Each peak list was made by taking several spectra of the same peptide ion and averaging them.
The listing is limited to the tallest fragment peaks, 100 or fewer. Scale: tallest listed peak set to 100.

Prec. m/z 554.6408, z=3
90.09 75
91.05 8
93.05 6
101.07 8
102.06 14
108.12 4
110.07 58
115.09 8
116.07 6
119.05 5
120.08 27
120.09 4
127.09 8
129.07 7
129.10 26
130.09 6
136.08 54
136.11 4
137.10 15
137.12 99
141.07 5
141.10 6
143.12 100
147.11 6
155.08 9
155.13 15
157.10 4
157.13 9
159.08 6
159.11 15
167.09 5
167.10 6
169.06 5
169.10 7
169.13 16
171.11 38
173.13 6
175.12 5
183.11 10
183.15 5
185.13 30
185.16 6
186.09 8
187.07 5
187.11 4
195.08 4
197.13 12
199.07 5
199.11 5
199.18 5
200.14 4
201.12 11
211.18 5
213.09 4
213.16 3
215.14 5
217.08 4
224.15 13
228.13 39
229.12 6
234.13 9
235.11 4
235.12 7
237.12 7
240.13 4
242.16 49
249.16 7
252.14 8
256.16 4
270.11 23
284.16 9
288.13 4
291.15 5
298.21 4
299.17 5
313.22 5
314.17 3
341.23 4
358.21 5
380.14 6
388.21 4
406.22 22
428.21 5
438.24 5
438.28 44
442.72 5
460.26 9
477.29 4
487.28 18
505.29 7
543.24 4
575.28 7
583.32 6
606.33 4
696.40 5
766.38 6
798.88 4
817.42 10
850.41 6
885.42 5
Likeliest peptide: AVGLPGDK[Label:13C(6)15N(2)]VTYDPVSK[Label:13C(6)15N(2)] (0.90)
Modifications: a heavy SILAC label on K8 and a heavy SILAC label on K16
Formula: C62[13C]12H120N14[15N]4O24
Explained intensity: 39%
From protein: Signal peptidase I (lepB, P00803)
Protein positions: 148-163
Taxon: Escherichia coli
Marked peaks: a2 143.12; y1-H2O 137.12; imm(Y) 136.08; y2 242.16; b3 228.13; b2 171.11; int(PGD) 270.11; int(PGDK[Label:13C(6)15N(2)]) 406.22; y1 155.13; y2-H2O 224.15; y7 817.42; int(PVS) 284.16; int(PGDK[Label:13C(6)15N(2)]V) 505.29; int(TYD) 380.14; a3 200.14; int(PGDK[Label:13C(6)15N(2)]VT) 606.33

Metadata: Origin (species): Escherichia coli. MS2 fragmentation method: HCD.